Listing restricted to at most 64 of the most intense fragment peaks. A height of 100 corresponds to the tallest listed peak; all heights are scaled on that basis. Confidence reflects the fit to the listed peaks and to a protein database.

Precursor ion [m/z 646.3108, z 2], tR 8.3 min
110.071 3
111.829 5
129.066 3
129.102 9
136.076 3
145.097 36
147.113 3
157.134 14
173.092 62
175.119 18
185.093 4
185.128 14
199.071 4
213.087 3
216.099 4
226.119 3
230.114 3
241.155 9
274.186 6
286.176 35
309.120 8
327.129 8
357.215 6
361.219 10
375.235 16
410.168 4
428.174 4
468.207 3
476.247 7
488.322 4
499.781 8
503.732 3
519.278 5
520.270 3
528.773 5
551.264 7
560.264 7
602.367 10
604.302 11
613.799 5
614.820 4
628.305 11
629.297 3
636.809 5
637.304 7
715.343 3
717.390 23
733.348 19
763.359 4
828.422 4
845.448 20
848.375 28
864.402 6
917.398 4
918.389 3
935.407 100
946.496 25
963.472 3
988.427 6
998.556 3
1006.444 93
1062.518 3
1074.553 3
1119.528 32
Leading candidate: TALASDEQDSVR
Conf.: 99%
Runners-up: none
PTMs: none | Elemental formula: C51H86N16O23 | Calculated mass: 1290.6052 Da | Precursor mass error: +1.4 ppm | Intensity explained: 68% | Cleavage: one end was not made by the enzyme | Residues whose order the peaks leave open: T1-A2
Peak identities:
m/z 145.10: a2
m/z 157.13: int(AL-CO)
m/z 173.09: b2
m/z 175.12: y1
m/z 185.13: int(AL)
m/z 274.19: y2
m/z 286.18: b3
m/z 357.22: b4
m/z 361.22: y3
m/z 468.21: y8 2+
m/z 476.25: y4
m/z 551.26: y10-H2O 2+
m/z 560.26: y10 2+
m/z 604.30: y5
m/z 637.30: prec-H2O 2+
m/z 715.34: y6-H2O
m/z 733.35: y6
m/z 848.38: y7
m/z 917.40: y8-H2O
m/z 918.39: y8-NH3
m/z 935.41: y8
m/z 988.43: y9-H2O
m/z 1006.44: y9
m/z 1119.53: y10

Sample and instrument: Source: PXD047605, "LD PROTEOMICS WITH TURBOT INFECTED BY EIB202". Organism: Scophthalmus maximus. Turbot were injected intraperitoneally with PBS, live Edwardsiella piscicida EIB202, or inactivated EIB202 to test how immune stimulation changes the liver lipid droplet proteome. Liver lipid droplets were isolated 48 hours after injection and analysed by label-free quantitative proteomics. The digesting enzyme was trypsin. Instrument: Q Exactive HF; fragmentation: HCD.